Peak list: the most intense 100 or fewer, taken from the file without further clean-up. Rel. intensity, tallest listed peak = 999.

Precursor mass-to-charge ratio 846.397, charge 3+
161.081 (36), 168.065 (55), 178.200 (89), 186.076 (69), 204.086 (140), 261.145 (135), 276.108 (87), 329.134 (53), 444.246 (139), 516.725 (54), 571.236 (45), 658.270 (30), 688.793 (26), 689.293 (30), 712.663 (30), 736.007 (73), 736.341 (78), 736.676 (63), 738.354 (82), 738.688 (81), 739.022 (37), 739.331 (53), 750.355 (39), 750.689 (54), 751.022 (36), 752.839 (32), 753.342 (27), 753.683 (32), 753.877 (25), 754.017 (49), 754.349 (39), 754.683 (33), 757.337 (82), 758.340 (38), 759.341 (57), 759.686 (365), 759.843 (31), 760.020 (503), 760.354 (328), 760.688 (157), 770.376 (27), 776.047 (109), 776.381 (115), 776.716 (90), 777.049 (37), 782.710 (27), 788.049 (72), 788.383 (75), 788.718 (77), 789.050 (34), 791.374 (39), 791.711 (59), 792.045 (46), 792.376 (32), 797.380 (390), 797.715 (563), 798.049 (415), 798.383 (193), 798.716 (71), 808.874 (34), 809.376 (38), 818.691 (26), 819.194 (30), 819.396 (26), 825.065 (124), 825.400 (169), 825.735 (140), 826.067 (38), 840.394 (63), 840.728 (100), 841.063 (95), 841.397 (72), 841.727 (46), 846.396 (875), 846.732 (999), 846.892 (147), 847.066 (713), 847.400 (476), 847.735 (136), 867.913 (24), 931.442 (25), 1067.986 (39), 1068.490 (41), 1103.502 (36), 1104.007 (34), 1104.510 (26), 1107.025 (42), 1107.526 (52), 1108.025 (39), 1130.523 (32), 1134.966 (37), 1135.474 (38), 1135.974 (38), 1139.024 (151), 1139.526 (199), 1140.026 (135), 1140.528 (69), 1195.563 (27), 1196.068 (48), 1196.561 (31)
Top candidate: (ac)-ADEAKM(ox)RGDAASDKTKQGTDAALE [99%]
Matched intensity: 45% | Bonds covered: 9 of 23 | Taxon: Physcomitrium patens | Neutral mass: 2536.169 Da
Fragment ions:
846.73 p^3 isotope
846.40 p^3
847.07 p^3 2nd isotope
847.40 p^3 3rd isotope
1139.53 b22^2 isotope
825.40 p-CH4SO^3 isotope
1139.02 b22^2
825.74 p-CH4SO^3 2nd isotope
261.15 y2
1140.03 b22^2 2nd isotope
825.07 p-CH4SO^3
840.73 p-H2O^3 isotope
841.06 p-H2O^3 2nd isotope
841.40 p-H2O^3 3rd isotope
1140.53 b22^2 3rd isotope
840.39 p-H2O^3
516.73 b9^2
1196.07 b23^2 isotope
1068.49 b20^2 isotope
1067.99 b20^2
826.07 p-CH4SO^3 3rd isotope
1103.50 b21^2
1104.01 b21^2 isotope
1130.52 b22-NH3^2
752.84 b14^2
1196.56 b23^2 2nd isotope
689.29 b13^2 isotope
1195.56 b23^2
753.34 b14^2 isotope
770.38 y22^3
1104.51 b21^2 2nd isotope
688.79 b13^2
931.44 b17^2

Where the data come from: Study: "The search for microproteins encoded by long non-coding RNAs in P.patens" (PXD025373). Organism(s): Physcomitrium patens. The sample: material: gametophore; extract: endogenous peptides. Protease treatment was omitted before the peptides were measured. Fragmentation was carried out by HCD, with Q Exactive HF as the instrument.